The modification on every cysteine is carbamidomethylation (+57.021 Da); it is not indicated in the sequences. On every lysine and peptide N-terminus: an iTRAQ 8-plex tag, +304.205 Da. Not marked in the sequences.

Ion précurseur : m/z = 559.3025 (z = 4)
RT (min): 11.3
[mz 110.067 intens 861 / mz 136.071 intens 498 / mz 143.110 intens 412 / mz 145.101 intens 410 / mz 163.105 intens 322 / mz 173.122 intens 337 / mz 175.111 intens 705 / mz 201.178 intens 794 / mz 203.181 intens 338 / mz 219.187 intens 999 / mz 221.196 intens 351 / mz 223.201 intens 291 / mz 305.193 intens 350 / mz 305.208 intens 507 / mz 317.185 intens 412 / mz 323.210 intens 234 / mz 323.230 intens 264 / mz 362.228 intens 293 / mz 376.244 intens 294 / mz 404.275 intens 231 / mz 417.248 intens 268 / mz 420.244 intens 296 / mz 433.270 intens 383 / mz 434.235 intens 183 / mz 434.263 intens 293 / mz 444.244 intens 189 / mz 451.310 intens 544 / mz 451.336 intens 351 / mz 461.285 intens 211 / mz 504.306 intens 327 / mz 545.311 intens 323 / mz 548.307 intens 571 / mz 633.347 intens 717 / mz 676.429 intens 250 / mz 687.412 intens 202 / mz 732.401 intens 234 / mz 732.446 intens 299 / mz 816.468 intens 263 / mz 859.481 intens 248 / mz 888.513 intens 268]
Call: AGAEVVGISGDDPSSHK (very likely)
Modified residues: only the fixed ones; Molecular formula: C81[13C]14H156N26[15N]2O33; Calculated monoisotopic mass: 2233.1800 Da; Share of listed intensity explained: 20%; Stretches of unproven order: V6-G7, I8-D12, P13-H16
Peak identities: {"b1": 376.244, "b2": 433.270, "y1": 451.310, "b3": 504.306, "b4": 633.347, "b5": 732.401, "y5": 859.481, "b7": 888.513}

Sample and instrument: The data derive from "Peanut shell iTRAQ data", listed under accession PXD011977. This sample is of Arachis hypogaea origin. Proteins were cut into peptides with trypsin. The instrument used was TripleTOF 5600.